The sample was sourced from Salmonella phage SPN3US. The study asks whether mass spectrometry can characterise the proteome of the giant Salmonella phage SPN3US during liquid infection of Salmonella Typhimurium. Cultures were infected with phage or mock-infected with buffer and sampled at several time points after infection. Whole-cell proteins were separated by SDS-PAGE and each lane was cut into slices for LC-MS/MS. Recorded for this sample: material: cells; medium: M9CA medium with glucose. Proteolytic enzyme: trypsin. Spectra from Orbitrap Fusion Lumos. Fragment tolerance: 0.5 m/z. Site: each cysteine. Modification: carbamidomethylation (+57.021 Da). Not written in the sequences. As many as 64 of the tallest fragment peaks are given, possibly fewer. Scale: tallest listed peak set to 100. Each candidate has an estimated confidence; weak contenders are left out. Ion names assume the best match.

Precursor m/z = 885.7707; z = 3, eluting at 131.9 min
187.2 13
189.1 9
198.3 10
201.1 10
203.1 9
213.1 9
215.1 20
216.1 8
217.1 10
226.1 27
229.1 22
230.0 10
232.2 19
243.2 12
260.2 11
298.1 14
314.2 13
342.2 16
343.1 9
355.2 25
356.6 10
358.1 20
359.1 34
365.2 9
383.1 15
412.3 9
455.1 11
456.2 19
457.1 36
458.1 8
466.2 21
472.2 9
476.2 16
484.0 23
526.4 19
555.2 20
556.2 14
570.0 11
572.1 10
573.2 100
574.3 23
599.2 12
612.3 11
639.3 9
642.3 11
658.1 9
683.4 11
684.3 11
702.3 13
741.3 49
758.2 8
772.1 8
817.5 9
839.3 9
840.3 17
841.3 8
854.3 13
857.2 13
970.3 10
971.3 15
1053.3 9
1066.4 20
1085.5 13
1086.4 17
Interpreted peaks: y2 at 232.2, y4 at 476.2, y5 at 573.2, y6 at 702.3, b6 at 572.1, b8 at 758.2, b9 at 857.2, b10 at 970.3, b11 at 1085.5, b8-NH3 at 741.3, b9-H2O at 839.3, b9-NH3 at 840.3, y5-H2O or b6-NH3 at 555.2, y5 iso1 at 574.3, b9-NH3 iso1 at 841.3
Hits:
#1 AGSNNQEGVLDIIDSVLNNEPPFNV | 0.90
Formula: C114H179N31O42; Precursor mass error: +3.0 ppm; Explained intensity: 32%